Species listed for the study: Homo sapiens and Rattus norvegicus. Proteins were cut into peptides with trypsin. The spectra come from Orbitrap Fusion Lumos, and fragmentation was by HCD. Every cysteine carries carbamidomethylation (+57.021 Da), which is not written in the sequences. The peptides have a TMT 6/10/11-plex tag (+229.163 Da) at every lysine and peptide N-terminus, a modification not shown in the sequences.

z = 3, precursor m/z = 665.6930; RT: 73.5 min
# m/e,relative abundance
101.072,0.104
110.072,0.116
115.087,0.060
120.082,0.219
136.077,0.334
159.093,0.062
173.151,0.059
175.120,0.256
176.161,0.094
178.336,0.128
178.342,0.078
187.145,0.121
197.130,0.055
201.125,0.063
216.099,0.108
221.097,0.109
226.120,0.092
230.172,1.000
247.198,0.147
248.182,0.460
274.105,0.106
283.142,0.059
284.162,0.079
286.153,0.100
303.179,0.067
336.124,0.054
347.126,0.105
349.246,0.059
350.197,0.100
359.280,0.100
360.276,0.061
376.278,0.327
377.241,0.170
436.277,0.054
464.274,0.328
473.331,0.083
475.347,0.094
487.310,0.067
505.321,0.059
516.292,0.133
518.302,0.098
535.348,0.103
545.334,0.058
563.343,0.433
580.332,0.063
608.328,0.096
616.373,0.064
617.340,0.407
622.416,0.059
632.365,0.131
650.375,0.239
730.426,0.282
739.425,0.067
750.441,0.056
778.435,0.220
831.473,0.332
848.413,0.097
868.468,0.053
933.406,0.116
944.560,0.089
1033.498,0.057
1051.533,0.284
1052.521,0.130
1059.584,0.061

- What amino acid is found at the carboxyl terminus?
  That is arginine (R).

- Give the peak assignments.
  imm(Q) = 101.072 | imm(F) = 120.082 | y1 = 175.120 | SQ internal = 216.099 | intact tag = 230.172 | TGD internal = 274.105 | y2-NH3 = 286.153 | y2 = 303.179 | a1 = 349.246 | b1 = 377.241 | a2 = 436.277 | b2 = 464.274 | y4 = 516.292 | a3 = 535.348 | b3-H2O = 545.334 | b3 = 563.343 | y5 = 617.340 | b4-H2O = 632.365 | b4 = 650.375 | y6 = 730.426 | a5 = 750.441 | b5 = 778.435 | y7 = 831.473 | y8 = 944.560 | b8 = 1051.533 | y9 = 1059.584

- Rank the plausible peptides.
  1) FSVSQTGDLTITNVQR | 99%

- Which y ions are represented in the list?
  y1, y2, y4, y5, y6, y7, y8 and y9.

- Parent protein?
  Roundabout homolog 1 (ROBO1, Q9Y6N7, Homo sapiens), residues 405 to 420.

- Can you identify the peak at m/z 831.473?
  The peak at m/z 831.473 comes from y7, that is, the last 7 residues (TITNVQR), charge 1+.